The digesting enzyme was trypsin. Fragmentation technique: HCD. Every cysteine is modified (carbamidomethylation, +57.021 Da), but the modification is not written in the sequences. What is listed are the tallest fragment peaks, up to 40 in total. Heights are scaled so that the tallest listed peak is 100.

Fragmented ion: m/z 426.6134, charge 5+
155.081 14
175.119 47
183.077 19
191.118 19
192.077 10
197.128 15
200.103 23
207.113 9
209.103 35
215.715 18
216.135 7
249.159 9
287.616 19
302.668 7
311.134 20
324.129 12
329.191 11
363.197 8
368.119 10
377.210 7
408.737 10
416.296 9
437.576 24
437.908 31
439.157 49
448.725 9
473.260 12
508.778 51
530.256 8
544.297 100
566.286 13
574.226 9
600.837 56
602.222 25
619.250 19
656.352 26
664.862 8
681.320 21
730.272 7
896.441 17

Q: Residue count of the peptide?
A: It contains 18 residues.

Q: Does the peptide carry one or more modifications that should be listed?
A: No modifications to list.

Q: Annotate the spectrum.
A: [(175.119, "y1+"), (416.296, "y3+"), (408.737, "y6++"), (473.260, "y7++"), (508.778, "y8++"), (544.297, "y9++"), (363.197, "y9+++"), (600.837, "y10++"), (664.862, "y11++"), (209.103, "b2+"), (324.129, "b3+"), (439.157, "b4+"), (602.222, "b5+"), (730.272, "b6+"), (656.352, "y11-NH3++"), (574.226, "a5+"), (200.103, "internal QA"), (368.119, "internal HDD")]

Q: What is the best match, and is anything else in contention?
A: AHDDYQAQLAAERDEIKR, secure, 99%

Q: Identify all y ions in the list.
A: y1, y3, y6, y7, y8, y9, y10 and y11.

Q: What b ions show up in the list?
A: b2, b3, b4, b5 and b6.

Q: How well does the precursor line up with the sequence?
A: The calculated m/z comes out at 426.6132, for an error of +0.4 ppm.